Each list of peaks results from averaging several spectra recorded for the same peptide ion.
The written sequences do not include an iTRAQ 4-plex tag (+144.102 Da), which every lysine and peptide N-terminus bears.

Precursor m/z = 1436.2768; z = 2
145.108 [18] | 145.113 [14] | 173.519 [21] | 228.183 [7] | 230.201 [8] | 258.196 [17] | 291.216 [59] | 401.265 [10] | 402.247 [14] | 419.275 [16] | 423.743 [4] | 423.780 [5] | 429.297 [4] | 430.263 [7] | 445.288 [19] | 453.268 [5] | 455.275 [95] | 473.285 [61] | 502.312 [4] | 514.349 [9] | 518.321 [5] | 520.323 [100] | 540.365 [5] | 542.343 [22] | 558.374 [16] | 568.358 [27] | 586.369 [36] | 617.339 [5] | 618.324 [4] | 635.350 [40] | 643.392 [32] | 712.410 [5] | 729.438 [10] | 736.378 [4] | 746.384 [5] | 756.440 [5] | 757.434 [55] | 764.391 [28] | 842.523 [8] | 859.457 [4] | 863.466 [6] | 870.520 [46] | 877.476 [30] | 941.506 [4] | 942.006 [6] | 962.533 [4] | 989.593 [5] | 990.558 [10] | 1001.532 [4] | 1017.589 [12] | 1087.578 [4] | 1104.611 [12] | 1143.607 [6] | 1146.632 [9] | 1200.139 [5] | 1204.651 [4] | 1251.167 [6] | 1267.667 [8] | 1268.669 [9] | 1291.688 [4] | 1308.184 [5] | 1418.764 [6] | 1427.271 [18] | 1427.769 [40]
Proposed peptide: LNTIGNLFEGEKYNILEDTQK
ID confidence: 99%
Monoisotopic mass: 2870.5391 Da; Share of listed intensity explained: 86%; Backbone bonds with an ion: 17 of 20; Order taken from the database: N2-T3, G10-K12
Annotation:
145.108 [18] = tag ion | 145.113 [14] = unassigned | 173.519 [21] = unassigned | 228.183 [7] = unassigned | 230.201 [8] = a1+ | 258.196 [17] = b1+ | 291.216 [59] = y1+ | 401.265 [10] = y2-H2O+ | 402.247 [14] = y2-NH3+ | 419.275 [16] = y2+ | 423.743 [4] = unassigned | 423.780 [5] = unassigned | 429.297 [4] = unassigned | 430.263 [7] = unassigned | 445.288 [19] = a3+ | 453.268 [5] = unassigned | 455.275 [95] = b3-H2O+ | 473.285 [61] = b3+ | 502.312 [4] = y3-H2O+ | 514.349 [9] = unassigned | 518.321 [5] = unassigned | 520.323 [100] = y3+ | 540.365 [5] = unassigned | 542.343 [22] = unassigned | 558.374 [16] = a4+ | 568.358 [27] = b4-H2O+ | 586.369 [36] = b4+ | 617.339 [5] = y4-H2O+ | 618.324 [4] = y4-NH3+ | 635.350 [40] = y4+ | 643.392 [32] = b5+ | 712.410 [5] = unassigned | 729.438 [10] = a6+ | 736.378 [4] = unassigned | 746.384 [5] = y5-H2O+ | 756.440 [5] = unassigned | 757.434 [55] = b6+ | 764.391 [28] = y5+ | 842.523 [8] = a7+ | 859.457 [4] = unassigned | 863.466 [6] = y12++ | 870.520 [46] = b7+ | 877.476 [30] = y6+ | 941.506 [4] = b14++ | 942.006 [6] = b14++ iso1 | 962.533 [4] = unassigned | 989.593 [5] = a8+ | 990.558 [10] = y7+ | 1001.532 [4] = y14++ | 1017.589 [12] = b8+ | 1087.578 [4] = y8-NH3+ | 1104.611 [12] = y8+ | 1143.607 [6] = y17++ | 1146.632 [9] = b9+ | 1200.139 [5] = y18++ | 1204.651 [4] = unassigned | 1251.167 [6] = unassigned | 1267.667 [8] = y9+ | 1268.669 [9] = y9+ iso1 | 1291.688 [4] = unassigned | 1308.184 [5] = unassigned | 1418.764 [6] = unassigned | 1427.271 [18] = p-H2O++ | 1427.769 [40] = p-NH3++

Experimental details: The sample comes from Plasmodium falciparum. MS/MS fragmentation: HCD.